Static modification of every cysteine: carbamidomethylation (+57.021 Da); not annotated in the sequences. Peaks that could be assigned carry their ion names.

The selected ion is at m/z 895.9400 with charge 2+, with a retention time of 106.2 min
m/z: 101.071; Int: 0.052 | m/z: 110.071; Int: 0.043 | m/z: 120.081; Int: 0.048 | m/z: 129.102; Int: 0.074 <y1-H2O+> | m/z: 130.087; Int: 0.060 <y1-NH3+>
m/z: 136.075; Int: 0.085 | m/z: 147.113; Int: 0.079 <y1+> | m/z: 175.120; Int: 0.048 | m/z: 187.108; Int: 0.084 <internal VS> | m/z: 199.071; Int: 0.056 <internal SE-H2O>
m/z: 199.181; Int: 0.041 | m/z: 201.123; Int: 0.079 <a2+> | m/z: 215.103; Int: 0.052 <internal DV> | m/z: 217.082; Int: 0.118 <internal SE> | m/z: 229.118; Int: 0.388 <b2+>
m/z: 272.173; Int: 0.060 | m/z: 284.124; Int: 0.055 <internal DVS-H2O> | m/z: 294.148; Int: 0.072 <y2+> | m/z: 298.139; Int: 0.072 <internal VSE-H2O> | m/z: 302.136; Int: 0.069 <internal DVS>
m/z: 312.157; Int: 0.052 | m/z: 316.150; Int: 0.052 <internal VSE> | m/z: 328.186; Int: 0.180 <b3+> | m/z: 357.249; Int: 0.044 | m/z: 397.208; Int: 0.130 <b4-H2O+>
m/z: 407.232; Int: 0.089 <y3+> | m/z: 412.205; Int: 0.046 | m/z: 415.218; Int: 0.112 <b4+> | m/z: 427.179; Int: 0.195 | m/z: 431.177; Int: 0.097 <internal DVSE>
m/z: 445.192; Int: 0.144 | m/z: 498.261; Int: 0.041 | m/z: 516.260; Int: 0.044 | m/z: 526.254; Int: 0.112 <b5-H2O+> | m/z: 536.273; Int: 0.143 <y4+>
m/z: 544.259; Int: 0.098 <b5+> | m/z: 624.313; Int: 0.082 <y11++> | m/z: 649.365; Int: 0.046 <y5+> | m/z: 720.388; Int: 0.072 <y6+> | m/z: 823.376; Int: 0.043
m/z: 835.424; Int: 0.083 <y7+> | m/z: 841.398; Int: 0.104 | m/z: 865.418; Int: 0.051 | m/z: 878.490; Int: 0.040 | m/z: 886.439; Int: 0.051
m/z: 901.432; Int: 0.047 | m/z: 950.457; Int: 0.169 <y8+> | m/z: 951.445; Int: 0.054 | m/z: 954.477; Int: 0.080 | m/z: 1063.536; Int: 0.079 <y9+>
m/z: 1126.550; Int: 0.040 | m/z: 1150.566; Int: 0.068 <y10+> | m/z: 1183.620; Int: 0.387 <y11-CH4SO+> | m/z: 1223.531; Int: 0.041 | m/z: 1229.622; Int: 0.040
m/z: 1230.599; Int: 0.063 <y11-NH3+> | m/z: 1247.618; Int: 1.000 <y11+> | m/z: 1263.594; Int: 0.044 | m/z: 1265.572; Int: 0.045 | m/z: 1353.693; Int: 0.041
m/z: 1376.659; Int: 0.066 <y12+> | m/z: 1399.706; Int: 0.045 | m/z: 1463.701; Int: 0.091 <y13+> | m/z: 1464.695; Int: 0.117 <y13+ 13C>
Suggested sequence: IDVSEPSIDDAIEIM[+15.9949]K
Posterior probability: 0.99
Molecular formula: C76H127N17O30S | Matched intensity: 73% | Observed mass: 1789.865 Da

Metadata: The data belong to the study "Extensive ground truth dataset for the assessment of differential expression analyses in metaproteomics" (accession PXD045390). Proteolysis was carried out with trypsin. Instrument: Orbitrap Exploris 480 (fragmentation by HCD).